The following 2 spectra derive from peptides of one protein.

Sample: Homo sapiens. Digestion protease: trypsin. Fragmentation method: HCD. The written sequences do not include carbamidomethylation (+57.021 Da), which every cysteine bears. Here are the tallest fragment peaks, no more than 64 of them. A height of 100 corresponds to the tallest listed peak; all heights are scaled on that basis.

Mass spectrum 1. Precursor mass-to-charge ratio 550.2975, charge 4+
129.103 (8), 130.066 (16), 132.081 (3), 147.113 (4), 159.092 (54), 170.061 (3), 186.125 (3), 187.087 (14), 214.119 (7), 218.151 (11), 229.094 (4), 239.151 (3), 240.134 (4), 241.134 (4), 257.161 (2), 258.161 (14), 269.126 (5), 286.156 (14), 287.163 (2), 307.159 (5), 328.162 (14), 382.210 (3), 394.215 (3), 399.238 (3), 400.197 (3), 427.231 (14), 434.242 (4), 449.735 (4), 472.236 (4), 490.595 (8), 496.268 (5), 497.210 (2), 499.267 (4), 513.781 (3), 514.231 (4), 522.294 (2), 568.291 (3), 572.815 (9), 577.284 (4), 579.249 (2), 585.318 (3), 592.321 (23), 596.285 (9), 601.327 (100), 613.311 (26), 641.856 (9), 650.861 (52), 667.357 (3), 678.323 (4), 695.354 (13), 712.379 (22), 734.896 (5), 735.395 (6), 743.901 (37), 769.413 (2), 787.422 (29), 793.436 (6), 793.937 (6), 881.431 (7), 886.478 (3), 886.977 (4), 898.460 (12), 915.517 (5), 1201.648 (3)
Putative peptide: VNNVWVWVGTQKPLTEEAK
Probability correct: 99%
Fragment annotation: 147.113 = y1 +K, 218.151 = y2 +A, 577.284 = y5 +TEE, 787.422 = y7 +PL, 394.215 = y7²⁺, 915.517 = y8 +K, 522.294 = y9²⁺ +Q, 572.815 = y10²⁺ +T, 382.210 = y10³⁺, 1201.648 = y11 +G, 601.327 = y11²⁺, 650.861 = y12²⁺ +V, 434.242 = y12³⁺, 743.901 = y13²⁺ +W, 496.268 = y13³⁺, 793.436 = y14²⁺ +V, 886.478 = y15²⁺ +W, 214.119 = b2 +VN, 328.162 = b3 +N, 427.231 = b4 +V, 613.311 = b5 +W, 712.379 = b6 +V, 898.460 = b7 +W, 129.103 = y1-H2O, 769.413 = y7-H2O, 513.781 = y9-NH3²⁺, 592.321 = y11-H2O²⁺, 641.856 = y12-H2O²⁺, 734.896 = y13-H2O²⁺, 735.395 = y13-NH3²⁺, 596.285 = b5-NH3, 695.354 = b6-NH3, 881.431 = b7-NH3, 186.125 = a2, 399.238 = a4, 585.318 = a5, 229.094 = int(NN), 257.161 = int(QK), 258.161 = int(VW-CO), 286.156 = int(VW), 400.197 = int(NVW), 472.236 = int(WVW), 499.267 = int(NVWV), 159.092 = W immonium, 793.937 = y14²⁺ iso1, 886.977 = y15²⁺ iso1

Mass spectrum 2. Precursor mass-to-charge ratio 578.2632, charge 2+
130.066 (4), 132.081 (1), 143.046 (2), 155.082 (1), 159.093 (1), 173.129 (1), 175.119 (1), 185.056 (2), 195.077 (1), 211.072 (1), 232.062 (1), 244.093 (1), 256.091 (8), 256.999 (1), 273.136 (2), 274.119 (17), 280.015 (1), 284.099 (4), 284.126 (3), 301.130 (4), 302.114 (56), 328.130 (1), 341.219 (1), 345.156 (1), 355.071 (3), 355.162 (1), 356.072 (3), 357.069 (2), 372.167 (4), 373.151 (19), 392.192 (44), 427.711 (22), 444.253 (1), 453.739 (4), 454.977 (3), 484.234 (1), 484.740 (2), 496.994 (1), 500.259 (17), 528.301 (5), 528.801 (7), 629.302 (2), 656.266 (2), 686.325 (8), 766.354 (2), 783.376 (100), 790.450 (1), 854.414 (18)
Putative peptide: N[+0.9840]WAPGEPNNR
Probability correct: 99%
Fragment annotation: 175.119 = y1 +R, 500.259 = y4 +PNN, 629.302 = y5 +E, 686.325 = y6 +G, 783.376 = y7 +P, 392.192 = y7²⁺, 854.414 = y8 +A, 427.711 = y8²⁺, 302.114 = b2 +N[+0.9840]W, 373.151 = b3 +A, 656.266 = b6 +PGE, 766.354 = y7-NH3, 274.119 = a2, 345.156 = a3, 155.082 = int(PG), 284.126 = int(PGE), 355.162 = int(APGE), 159.093 = W immonium

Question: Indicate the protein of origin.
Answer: E-selectin (SELE, P16581).

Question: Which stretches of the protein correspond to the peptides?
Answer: VNNVWVWVGTQKPLTEEAK (77-95), NWAPGEPNNR (96-105).

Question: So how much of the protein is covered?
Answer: 5% of the protein: 29 of 610 residues.